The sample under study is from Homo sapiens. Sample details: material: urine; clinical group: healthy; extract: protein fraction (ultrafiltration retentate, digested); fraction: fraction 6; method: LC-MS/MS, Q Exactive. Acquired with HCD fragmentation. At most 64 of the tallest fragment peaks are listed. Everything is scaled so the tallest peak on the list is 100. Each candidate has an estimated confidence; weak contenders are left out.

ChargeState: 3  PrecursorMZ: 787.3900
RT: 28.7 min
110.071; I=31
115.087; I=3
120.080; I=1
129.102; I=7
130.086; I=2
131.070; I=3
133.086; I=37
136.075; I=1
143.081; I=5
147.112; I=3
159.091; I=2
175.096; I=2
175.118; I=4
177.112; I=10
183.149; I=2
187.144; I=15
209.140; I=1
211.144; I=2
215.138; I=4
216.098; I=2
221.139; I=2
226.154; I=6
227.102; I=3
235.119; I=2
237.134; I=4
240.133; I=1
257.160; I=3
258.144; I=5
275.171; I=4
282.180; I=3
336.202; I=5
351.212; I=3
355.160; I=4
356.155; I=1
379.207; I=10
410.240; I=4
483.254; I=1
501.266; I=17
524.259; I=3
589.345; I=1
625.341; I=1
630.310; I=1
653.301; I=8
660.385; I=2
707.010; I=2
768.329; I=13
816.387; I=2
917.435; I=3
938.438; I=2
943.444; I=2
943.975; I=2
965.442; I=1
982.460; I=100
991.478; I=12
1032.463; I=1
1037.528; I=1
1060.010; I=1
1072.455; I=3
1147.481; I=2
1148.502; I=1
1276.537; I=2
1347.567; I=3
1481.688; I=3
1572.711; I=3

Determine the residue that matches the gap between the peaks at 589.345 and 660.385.
The residue matching the gap of 71.040 is alanine (A), residue mass 71.037.

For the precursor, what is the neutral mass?
M = (m/z − 1.00728) × 3 = 2359.148 Da.

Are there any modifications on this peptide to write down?
Yes. To report: carbamylation on the N-terminus.

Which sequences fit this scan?
1. [+43.0058]-VVHPLAQPKAEDDTWEPEQK, probability 99%

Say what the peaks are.
immonium H 110.071
a1 115.087
y1-18 129.102
y1-17 130.086
b1 143.081
y1 147.112
immonium W 159.091
internal-PL-28 183.149
internal-VH-28 209.140
internal-PL 211.144
internal-PK 226.154
internal-EP 227.102
internal-HP 235.119
internal-VH 237.134
y2-18 257.160
y2-17 258.144
y2 275.171
internal-PLA 282.180
a3 351.212
internal-PEQ 355.160
b3 379.207
internal-PLAQ 410.240
y4-18 483.254
y4 501.266
b5 589.345
y5 630.310
b6 660.385
y18(3+) 707.010
y6 816.387
y7 917.435
y17(2+) 991.478
y8 1032.463
y18(2+) 1060.010
y9 1147.481
y10 1276.537
y11 1347.567
y13 1572.711